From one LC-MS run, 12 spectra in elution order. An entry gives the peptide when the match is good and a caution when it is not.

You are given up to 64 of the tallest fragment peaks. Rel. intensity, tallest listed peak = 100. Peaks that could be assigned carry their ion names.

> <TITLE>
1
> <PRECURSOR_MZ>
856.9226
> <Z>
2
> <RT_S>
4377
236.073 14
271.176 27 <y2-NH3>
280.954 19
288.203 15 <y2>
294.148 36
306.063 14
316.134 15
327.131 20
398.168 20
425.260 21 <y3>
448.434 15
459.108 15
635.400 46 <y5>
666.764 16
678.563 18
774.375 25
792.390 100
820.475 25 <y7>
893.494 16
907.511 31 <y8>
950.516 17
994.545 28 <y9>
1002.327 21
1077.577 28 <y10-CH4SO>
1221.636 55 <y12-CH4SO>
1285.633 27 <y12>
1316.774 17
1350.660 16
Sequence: AGGIEGSM[+15.9949]SSGQPIHIR
Chance of being right: 90%
Mass error: -0.3 ppm
Matched intensity: 42%
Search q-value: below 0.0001

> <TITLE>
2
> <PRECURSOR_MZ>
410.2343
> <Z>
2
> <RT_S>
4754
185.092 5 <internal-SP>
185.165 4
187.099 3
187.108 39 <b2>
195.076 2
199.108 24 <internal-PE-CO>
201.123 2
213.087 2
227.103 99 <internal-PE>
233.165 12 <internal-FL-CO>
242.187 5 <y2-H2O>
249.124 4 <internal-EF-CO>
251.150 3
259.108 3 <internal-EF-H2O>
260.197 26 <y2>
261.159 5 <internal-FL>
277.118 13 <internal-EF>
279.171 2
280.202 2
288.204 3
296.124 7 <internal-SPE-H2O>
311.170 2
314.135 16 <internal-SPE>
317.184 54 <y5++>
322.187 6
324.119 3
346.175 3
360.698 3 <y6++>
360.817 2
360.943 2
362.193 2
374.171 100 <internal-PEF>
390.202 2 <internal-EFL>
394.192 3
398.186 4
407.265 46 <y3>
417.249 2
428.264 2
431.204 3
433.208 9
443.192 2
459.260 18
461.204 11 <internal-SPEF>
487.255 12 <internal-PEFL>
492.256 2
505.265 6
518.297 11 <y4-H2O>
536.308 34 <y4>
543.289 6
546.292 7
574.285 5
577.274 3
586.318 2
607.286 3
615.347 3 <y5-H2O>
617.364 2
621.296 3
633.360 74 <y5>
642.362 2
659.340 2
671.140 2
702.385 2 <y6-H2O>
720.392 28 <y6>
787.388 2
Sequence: VSPEFLK
Chance of being right: 99%
Mass error: +0.3 ppm
Matched intensity: 83%
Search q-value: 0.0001

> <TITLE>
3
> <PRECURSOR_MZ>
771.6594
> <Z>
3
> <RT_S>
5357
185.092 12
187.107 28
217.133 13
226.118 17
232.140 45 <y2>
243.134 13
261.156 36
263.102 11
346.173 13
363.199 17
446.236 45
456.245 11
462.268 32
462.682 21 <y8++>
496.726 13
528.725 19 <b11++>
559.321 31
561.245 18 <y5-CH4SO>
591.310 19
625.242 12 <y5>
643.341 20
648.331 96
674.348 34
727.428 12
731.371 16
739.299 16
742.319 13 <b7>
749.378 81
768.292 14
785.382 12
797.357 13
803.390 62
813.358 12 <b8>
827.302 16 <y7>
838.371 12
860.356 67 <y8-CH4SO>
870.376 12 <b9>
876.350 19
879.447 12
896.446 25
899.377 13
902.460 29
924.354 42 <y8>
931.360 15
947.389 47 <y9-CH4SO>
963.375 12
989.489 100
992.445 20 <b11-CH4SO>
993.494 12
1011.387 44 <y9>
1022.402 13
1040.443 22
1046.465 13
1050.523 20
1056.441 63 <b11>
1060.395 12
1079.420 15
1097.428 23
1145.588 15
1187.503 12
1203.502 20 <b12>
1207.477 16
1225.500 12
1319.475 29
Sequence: M[+15.9949]AVSHAEAGADFVSPSDM[+15.9949]MDGR
Chance of being right: 50%
Runners-up: M[+15.9949]AVSHAEAGADFVSPSDMM[+15.9949]DGR (40%)
Likely co-fragmented peptide: AGYGSGM[+15.9949]GGGTGAGAGVSVEDIGQGGK (3+, m/z 771.69): y3 261.156, y5 446.236, y6 559.321, y7 674.348, y8 803.390, y9 902.460, y10 989.489, b14 1097.428

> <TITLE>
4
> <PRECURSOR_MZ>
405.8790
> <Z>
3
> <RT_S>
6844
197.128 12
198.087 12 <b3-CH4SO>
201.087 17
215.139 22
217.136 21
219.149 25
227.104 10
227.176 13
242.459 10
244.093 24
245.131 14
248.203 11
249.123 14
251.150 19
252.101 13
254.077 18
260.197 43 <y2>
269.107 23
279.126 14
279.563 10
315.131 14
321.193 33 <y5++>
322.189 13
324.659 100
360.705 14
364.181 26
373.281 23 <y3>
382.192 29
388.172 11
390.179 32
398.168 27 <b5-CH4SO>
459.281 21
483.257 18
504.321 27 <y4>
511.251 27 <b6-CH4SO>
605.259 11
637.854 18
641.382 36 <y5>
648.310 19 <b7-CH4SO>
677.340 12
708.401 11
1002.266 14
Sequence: M[+15.9949]GGEAIHMLLK
Chance of being right: 90%
Mass error: +0.0 ppm
Matched intensity: 28%
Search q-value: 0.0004

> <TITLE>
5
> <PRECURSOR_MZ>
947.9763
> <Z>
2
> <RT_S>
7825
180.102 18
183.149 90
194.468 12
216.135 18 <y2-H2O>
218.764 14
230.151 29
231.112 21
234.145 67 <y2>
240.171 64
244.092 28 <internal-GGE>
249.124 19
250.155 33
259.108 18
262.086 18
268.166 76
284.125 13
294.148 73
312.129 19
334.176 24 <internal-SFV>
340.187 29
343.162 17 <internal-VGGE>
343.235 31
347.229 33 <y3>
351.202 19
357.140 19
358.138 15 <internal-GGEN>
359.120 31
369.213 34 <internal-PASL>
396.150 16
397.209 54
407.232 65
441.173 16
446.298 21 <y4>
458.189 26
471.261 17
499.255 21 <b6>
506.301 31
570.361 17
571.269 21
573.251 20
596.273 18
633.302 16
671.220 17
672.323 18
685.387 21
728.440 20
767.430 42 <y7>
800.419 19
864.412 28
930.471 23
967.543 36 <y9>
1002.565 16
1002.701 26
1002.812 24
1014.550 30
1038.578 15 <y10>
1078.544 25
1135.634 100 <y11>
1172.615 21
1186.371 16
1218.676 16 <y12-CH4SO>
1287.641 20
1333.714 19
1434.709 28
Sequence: VGVGGENM[+15.9949]PASLSSFVLSK
Chance of being right: 90%
Mass error: -6.6 ppm
Matched intensity: 27%
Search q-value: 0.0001
Likely co-fragmented peptide: GPIEFDSATIDDQVLM[+15.9949]K (2+, m/z 947.96): b3 268.166, y2 294.148, b4 397.209, y3 407.232, y4 506.301, y7 864.412, y9 1078.544

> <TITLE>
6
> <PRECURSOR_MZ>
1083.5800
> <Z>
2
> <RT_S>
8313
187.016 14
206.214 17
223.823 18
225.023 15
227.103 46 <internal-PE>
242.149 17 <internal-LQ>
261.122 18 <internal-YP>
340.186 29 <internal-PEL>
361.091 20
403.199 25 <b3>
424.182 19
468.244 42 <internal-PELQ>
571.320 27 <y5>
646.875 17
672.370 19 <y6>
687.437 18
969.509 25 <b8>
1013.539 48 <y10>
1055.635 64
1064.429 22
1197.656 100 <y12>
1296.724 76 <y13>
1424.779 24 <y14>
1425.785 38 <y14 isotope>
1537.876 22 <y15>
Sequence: [-17.0265]-QKYPELQVIAGNVATPEAVR
Chance of being right: 90%
Mass error: -1.2 ppm
Matched intensity: 71%
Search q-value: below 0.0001

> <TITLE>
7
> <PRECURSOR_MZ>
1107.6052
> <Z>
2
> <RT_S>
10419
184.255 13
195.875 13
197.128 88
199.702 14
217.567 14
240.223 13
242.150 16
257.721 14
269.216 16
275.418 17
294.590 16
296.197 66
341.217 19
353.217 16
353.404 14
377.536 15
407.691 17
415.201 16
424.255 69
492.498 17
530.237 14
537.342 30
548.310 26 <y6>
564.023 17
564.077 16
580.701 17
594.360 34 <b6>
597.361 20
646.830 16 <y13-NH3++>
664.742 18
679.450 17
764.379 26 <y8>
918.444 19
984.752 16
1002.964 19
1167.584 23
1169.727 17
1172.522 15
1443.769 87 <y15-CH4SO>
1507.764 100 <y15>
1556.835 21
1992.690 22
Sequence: GIPVVQLPTTLLAM[+15.9949]TDSSIGGK
Chance of being right: 60%
Runners-up: other (40%)

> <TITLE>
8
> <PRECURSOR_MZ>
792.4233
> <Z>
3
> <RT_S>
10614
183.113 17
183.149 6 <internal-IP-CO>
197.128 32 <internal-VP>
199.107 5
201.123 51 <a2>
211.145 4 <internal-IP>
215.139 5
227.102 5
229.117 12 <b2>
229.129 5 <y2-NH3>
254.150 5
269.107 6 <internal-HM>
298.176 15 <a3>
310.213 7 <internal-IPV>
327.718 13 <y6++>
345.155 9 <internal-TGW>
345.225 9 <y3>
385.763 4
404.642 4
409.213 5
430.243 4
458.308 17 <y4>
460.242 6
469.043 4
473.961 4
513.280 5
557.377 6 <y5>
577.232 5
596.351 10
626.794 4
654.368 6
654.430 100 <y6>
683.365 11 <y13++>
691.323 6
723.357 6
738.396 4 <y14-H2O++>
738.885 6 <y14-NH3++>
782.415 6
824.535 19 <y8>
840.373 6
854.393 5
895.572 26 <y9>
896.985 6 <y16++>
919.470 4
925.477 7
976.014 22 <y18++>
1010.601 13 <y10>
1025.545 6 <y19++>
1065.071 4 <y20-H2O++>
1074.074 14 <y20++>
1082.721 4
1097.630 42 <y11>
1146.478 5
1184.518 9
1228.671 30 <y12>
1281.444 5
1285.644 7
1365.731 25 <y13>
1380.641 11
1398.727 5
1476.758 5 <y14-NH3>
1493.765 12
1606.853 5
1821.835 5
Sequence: EVPVTGWLQHMSDAGIPVLVAR
Chance of being right: 99%
Mass error: +0.6 ppm
Matched intensity: 72%
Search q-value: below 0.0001

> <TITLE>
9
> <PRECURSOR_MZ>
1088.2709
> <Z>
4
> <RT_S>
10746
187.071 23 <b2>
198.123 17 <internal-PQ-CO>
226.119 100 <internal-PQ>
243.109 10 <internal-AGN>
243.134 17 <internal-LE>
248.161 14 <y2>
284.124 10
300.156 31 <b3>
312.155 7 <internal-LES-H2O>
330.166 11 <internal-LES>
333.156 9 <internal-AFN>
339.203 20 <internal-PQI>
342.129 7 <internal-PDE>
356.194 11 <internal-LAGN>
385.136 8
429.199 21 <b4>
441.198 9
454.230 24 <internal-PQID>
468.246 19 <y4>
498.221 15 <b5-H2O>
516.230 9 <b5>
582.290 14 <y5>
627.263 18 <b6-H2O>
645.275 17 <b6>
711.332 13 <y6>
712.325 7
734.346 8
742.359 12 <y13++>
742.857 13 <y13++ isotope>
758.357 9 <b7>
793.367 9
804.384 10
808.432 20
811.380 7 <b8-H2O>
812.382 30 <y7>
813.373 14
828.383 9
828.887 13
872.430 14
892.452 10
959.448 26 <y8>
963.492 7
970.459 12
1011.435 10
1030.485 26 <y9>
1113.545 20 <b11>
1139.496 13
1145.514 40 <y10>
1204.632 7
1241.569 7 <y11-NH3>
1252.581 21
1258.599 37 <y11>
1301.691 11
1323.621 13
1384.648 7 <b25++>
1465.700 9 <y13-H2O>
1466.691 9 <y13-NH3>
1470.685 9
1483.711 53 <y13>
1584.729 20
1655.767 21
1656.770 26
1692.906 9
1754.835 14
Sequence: DALESELAGNIPDEFTHFHQIAFNAVPQIDAFTENGYTK
Chance of being right: 90%
Mass error: -0.2 ppm
Matched intensity: 69%
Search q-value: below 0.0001

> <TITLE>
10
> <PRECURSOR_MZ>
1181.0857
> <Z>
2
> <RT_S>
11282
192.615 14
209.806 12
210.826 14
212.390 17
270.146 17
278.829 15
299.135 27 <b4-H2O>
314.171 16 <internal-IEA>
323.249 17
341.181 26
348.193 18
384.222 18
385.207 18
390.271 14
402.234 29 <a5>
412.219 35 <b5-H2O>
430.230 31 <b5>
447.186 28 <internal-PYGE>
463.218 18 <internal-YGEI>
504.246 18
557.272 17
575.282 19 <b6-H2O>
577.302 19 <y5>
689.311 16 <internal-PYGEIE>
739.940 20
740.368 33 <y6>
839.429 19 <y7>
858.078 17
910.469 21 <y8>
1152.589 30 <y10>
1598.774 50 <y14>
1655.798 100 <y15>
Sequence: AASSLYIGPYGEIEAVYDALMK
Chance of being right: 90%
Mass error: -1.8 ppm
Matched intensity: 64%
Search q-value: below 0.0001

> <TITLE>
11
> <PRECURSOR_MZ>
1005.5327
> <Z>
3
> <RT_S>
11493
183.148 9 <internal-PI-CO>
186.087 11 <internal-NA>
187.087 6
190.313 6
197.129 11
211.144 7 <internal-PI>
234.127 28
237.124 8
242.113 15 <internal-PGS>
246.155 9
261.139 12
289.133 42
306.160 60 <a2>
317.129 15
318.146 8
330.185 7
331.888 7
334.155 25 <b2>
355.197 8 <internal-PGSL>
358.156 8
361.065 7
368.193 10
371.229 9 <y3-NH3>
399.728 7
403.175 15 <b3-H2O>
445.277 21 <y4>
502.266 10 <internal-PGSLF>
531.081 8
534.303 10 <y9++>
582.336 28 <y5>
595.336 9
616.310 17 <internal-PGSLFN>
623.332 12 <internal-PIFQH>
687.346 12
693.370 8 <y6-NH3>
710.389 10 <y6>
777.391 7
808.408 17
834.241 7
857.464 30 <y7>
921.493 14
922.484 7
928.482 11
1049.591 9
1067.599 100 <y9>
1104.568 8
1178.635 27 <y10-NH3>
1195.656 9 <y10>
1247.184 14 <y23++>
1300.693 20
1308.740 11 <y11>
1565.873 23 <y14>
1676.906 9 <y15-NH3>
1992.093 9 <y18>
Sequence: WFSTPGSLFNALQGSLLQPIFQHGQLK
Chance of being right: 90%
Mass error: -1.7 ppm
Matched intensity: 61%
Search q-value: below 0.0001

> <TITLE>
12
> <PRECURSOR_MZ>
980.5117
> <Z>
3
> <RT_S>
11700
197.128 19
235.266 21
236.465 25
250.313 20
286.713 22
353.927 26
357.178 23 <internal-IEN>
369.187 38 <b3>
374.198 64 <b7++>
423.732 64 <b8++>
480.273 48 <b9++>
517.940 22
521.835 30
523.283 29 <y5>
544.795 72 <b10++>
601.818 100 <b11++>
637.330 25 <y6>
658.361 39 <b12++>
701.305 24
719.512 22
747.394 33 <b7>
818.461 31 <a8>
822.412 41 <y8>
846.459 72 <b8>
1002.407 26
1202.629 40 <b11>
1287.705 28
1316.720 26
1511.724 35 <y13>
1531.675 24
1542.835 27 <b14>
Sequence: RPDHVAAVIENLINWEFINANYAAAK
Chance of being right: 90%
Mass error: +1.5 ppm
Matched intensity: 70%
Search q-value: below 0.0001

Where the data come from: The sample was obtained from Chlorobaculum tepidum TLS. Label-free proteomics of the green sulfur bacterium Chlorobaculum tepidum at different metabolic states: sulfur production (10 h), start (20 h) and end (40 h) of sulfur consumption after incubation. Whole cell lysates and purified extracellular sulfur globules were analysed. Sample details: material: whole cell lysate; time: 40 hours post incubation. The digestion used trypsin. Fragmentation by HCD.